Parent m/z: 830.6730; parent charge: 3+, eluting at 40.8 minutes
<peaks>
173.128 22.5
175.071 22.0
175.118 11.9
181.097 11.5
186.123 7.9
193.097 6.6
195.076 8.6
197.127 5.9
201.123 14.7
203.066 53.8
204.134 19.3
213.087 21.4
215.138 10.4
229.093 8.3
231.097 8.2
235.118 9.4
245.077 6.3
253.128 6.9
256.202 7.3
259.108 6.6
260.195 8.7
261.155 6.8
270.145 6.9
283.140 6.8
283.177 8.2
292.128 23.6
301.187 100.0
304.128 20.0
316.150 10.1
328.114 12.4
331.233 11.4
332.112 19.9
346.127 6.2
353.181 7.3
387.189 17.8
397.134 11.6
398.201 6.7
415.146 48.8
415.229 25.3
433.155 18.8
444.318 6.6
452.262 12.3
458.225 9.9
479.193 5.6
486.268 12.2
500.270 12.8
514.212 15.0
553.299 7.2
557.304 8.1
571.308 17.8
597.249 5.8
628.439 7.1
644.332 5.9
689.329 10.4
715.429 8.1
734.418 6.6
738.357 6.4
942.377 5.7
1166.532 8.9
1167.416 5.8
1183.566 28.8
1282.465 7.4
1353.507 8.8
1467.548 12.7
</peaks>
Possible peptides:
1. SDETVSLYQNADDC(+305.07)SAANPGK (85%)
Calculated mass: 2488.9959 Da
Cleavages seen: 12 of 20
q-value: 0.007
Source protein: UPF0441 protein YgiB (ygiB, Q8XBP4)
Species: Escherichia coli
Order taken from the database: S1-D2, V5-Q9, D12-C14, G20-K21
Peak labels: 173.13 (TV-CO internal) | 175.07 (a(2)) | 186.12 (y(2)-H2O) | 201.12 (TV internal) | 203.07 (b(2)) | 204.13 (y(2)) | 213.09 (ET-H2O internal) | 231.10 (ET internal) | 245.08 (DE internal) | 283.14 (ANP internal) | 283.18 (y(3)-H2O) | 292.13 (YQ internal) | 301.19 (y(3)) | 328.11 (DET-H2O internal) | 332.11 (b(3)) | 346.13 (DET internal) | 398.20 (y(4)-NH3) | 415.15 (b(4)-H2O) | 415.23 (y(4)) | 433.16 (b(4)) | 486.27 (y(5)) | 514.21 (b(5)-H2O) | 557.30 (y(6)) | 644.33 (y(7)) | 1282.47 (y(10)) | 1353.51 (y(11)) | 1467.55 (y(12))

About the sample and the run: Organism: Escherichia coli. The proteins had been digested by trypsin. Instrument: Q Exactive (fragmentation by HCD).